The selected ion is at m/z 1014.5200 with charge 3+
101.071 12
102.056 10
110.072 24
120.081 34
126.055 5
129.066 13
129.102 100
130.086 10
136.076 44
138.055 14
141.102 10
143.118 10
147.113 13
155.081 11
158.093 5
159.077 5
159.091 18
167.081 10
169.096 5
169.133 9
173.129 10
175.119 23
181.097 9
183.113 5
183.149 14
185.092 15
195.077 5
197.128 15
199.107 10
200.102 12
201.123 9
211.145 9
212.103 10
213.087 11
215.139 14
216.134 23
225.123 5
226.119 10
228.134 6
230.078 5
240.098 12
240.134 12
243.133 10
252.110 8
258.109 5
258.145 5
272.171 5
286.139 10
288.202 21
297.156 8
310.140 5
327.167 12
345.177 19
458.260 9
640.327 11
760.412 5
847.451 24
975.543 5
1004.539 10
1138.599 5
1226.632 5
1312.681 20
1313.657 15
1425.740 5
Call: SKELTTEIDNNIEQISSYKSEITELR isolated at M+1 [fairly high]
PTMs: none
Intensity explained: 31%
Source protein: Keratin, type I cytoskeletal 10 (KRT10, P13645)
Protein positions: 344-369
Organism: Homo sapiens
Observed mass: 3040.538 Da (M+1 peak)
Fragment annotation:
101.071 12 imm. Q
102.056 10 imm. E
110.072 24 ?
120.081 34 ?
126.055 5 ?
129.066 13 ?
129.102 100 ?
130.086 10 ?
136.076 44 imm. Y
138.055 14 ?
141.102 10 ?
143.118 10 ?
147.113 13 ?
155.081 11 ?
158.093 5 y1-17
159.077 5 ?
159.091 18 ?
167.081 10 ?
169.096 5 ?
169.133 9 ?
173.129 10 ?
175.119 23 y1
181.097 9 ?
183.113 5 ?
183.149 14 ?
185.092 15 ?
195.077 5 ?
197.128 15 ?
199.107 10 b2-17
200.102 12 ?
201.123 9 ?
211.145 9 ?
212.103 10 ?
213.087 11 ?
215.139 14 ?
216.134 23 b2
225.123 5 ?
226.119 10 ?
228.134 6 ?
230.078 5 ?
240.098 12 ?
240.134 12 ?
243.133 10 ?
252.110 8 ?
258.109 5 ?
258.145 5 ?
272.171 5 ?
286.139 10 ?
288.202 21 y2
297.156 8 ?
310.140 5 ?
327.167 12 b3-18
345.177 19 b3
458.260 9 b4
640.327 11 ?
760.412 5 y6
847.451 24 y7
975.543 5 y8
1004.539 10 ?
1138.599 5 y9
1226.632 5 ?
1312.681 20 y11
1313.657 15 ?
1425.740 5 y12

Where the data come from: The sample originates from Homo sapiens. Sample conditions: strain: HUVEC (primary human umbilical vein endothelial cells); material: endothelial cells; extract: cytoplasmic protein fraction; treatment: untreated control; method: Q Exactive, data-dependent acquisition, label-free. The proteins underwent trypsin digestion. Fragment ions were generated by HCD.